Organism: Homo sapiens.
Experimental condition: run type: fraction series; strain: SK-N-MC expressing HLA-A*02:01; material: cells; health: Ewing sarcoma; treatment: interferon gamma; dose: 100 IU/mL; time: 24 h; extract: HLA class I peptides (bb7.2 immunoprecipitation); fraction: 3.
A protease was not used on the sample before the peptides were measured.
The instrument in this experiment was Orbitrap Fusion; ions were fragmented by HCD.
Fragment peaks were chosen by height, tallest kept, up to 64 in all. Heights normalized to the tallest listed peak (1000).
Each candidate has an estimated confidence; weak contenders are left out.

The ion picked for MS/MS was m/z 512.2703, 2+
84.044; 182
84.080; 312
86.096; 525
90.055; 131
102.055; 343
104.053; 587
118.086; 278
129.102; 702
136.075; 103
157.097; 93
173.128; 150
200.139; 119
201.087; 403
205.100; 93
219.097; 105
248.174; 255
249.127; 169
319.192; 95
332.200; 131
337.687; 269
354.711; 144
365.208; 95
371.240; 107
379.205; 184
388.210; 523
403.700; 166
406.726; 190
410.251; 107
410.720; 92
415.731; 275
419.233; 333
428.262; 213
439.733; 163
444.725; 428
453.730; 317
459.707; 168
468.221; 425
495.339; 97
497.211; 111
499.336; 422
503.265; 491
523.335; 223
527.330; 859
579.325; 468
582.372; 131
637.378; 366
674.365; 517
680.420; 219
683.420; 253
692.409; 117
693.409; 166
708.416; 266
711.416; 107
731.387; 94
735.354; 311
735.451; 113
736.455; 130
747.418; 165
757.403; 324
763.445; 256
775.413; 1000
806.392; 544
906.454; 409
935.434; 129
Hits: {"RTIGVM(ox)TMV": 0.99}
Modified residues: oxidation on M6 | Monoisotopic mass: 1022.5253 Da | Matched intensity: 52% | Bond coverage: 6 of 8 | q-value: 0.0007 | Taxon: Homo sapiens | Neutral mass: 1022.526 Da
Fragment matches: 86.096 (L/I immonium) | 104.053 (M immonium) | 118.086 (y1) | 129.102 (internal-GV-CO) | 157.097 (internal-GV) | 249.127 (y2) | 337.687 (b6++) | 371.240 (b3) | 379.205 (b7-H2O++) | 388.210 (b7++) | 410.251 (b4-H2O) | 428.262 (b4) | 444.725 (b8-H2O++) | 453.730 (b8++) | 497.211 (y4) | 499.336 (a5) | 503.265 (precursor-H2O++) | 527.330 (b5) | 674.365 (b6) | 711.416 (b7-CH4SO) | 747.418 (a7) | 757.403 (b7-H2O) | 775.413 (b7) | 906.454 (b8)